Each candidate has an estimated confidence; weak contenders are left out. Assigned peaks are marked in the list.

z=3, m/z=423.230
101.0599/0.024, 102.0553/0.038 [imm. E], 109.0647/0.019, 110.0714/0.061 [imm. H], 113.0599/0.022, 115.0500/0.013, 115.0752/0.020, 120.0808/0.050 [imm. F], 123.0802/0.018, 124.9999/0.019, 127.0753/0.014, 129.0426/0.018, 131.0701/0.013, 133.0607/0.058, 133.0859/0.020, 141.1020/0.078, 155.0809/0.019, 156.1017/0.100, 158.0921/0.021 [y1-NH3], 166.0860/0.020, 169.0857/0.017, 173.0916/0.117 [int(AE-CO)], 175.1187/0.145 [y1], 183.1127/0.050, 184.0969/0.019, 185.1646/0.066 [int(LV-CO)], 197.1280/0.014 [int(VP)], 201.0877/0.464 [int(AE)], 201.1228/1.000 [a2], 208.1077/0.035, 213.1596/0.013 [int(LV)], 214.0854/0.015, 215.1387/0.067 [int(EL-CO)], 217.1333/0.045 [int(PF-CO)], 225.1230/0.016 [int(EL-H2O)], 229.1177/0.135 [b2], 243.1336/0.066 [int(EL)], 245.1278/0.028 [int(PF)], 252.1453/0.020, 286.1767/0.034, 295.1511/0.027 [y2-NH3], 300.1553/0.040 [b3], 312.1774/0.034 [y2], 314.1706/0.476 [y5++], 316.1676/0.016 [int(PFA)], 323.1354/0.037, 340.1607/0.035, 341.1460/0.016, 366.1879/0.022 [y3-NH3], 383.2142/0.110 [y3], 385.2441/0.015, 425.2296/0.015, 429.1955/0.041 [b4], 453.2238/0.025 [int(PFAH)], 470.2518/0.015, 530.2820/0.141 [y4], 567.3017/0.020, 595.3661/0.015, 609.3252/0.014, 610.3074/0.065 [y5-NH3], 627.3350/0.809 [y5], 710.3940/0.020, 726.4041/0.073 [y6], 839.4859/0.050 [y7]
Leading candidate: DIAELVPFAHR (confidence 99%)
Modified residues: none; Molecular formula: C58H90N16O16; Theoretical neutral mass: 1266.6721 Da; Matched intensity: 83%; Backbone bonds with an ion: 9 of 10; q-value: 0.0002; Residues the ladder does not order: D1-I2

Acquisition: The digestion used trypsin. Spectra from Q Exactive HF, fragmentation method HCD.